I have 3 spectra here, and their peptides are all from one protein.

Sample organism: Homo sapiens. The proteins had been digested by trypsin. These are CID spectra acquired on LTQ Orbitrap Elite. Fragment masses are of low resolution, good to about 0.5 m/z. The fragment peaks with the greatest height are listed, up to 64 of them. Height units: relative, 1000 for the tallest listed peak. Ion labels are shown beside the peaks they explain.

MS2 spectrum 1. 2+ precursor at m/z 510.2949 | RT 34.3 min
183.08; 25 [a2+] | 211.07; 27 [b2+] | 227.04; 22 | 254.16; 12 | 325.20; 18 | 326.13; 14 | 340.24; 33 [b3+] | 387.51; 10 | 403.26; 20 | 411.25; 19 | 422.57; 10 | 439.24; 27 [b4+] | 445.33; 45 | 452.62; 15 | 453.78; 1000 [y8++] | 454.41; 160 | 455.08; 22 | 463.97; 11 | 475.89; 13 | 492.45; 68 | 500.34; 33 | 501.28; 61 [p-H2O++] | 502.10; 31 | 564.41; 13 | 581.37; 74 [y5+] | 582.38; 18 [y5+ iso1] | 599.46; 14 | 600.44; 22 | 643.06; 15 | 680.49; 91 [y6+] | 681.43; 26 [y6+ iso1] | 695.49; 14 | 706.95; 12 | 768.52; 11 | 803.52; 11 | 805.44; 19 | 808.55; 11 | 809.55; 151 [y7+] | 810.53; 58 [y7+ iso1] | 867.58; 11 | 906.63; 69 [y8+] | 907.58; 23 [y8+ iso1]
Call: LPEVQQATK(+6.02)
P(correct): 99%

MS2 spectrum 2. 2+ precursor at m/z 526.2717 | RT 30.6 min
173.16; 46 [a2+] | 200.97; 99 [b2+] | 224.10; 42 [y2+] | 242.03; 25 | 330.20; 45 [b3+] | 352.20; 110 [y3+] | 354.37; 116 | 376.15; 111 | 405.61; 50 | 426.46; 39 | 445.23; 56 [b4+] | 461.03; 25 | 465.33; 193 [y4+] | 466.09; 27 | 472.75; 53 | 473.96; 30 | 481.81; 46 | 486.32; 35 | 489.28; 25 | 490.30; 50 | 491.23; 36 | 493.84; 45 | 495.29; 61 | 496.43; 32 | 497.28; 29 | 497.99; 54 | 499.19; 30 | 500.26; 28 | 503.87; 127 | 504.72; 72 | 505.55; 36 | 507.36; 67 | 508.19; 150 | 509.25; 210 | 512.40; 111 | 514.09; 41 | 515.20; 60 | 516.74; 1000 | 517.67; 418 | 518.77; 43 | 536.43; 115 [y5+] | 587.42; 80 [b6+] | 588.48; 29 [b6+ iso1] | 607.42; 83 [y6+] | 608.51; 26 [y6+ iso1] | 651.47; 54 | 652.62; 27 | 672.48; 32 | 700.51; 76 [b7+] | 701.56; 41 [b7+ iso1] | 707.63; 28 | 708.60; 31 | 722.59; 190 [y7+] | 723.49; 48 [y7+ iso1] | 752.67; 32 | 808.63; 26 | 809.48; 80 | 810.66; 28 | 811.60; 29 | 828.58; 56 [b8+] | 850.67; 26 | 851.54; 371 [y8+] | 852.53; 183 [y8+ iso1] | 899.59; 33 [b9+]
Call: AEEDAALQAK(+6.02)
P(correct): 99%

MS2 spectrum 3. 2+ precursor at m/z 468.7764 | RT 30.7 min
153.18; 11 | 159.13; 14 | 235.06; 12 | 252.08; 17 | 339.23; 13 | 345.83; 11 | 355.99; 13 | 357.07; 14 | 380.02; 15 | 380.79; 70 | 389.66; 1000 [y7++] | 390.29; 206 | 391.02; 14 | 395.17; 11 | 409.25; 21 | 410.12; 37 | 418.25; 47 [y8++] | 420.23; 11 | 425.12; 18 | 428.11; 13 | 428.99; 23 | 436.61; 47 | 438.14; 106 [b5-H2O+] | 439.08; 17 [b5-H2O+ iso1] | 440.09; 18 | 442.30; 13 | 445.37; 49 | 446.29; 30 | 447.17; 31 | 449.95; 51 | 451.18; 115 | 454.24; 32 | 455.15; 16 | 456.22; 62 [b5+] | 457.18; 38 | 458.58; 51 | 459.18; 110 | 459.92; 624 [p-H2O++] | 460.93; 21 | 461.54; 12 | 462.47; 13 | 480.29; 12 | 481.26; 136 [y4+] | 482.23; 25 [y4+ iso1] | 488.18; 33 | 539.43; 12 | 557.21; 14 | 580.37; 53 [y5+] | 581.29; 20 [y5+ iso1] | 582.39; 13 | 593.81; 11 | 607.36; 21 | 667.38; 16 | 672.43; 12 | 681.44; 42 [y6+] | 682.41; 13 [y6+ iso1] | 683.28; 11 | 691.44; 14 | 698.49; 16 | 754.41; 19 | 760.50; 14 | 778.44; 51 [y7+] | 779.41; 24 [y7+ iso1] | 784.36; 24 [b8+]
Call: TGPTVTQVK(+6.02)
P(correct): 99%

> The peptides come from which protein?
Treacle protein (TCOF1, Q13428).

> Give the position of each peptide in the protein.
AEEDAALQAK (65-74), TGPTVTQVK (747-755), LPEVQQATK (1130-1138).

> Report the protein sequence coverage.
Sequence coverage: 28/1488 residues, 2%.